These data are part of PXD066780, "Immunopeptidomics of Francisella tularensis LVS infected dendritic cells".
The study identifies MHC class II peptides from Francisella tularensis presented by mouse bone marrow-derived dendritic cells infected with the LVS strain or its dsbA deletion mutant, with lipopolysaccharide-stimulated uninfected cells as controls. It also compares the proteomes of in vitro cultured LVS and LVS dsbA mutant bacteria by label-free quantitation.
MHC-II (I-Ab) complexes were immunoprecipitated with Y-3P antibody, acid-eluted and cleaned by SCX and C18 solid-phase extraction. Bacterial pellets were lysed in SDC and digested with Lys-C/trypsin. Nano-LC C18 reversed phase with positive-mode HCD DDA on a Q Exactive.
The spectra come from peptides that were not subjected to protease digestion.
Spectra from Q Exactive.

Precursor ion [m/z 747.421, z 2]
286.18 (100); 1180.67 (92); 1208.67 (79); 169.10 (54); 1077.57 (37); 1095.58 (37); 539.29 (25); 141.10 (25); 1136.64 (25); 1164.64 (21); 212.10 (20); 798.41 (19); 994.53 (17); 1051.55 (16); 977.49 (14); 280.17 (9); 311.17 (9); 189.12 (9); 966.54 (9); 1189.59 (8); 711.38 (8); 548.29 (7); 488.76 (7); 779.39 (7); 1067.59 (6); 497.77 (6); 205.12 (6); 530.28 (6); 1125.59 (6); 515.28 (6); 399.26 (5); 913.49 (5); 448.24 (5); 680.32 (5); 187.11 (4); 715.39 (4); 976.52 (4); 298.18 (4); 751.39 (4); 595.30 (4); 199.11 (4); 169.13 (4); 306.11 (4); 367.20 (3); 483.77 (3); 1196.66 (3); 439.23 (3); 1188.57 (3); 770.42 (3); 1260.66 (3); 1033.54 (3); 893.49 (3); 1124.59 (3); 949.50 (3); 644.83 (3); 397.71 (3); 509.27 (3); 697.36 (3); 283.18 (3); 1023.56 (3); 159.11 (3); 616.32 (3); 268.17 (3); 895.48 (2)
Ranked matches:
1. TPERLNSPVTIPAV, 99%
Modifications: none | Molecular formula: C66H112N18O21 | Monoisotopic mass: 1492.8249 Da | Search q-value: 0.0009 | Protein: Prostaglandin E2 receptor EP4 subtype (Ptger4, P32240) | Position in protein: 38-51 | Species: Mus musculus | Neutral mass: 1492.827 Da
Annotation: 141.10 PA-CO internal | 169.10 PA internal | 189.12 y2 | 199.11 b2 | 268.17 y3-H2O | 280.17 PVT-H2O internal | 286.18 y3 | 298.18 PVT internal | 399.26 y4 | 439.23 b8-H2O^2+ | 448.24 b8^2+ | 488.76 b9-H2O^2+ | 497.77 b9^2+ | 539.29 b10-H2O^2+ | 548.29 b10^2+ | 697.36 PERLNS internal | 711.38 b6 | 770.42 a7 | 798.41 b7 | 966.54 a9 | 976.52 b9-H2O | 994.53 b9 | 1067.59 a10 | 1077.57 b10-H2O | 1095.58 b10 | 1180.67 a11 | 1208.67 b11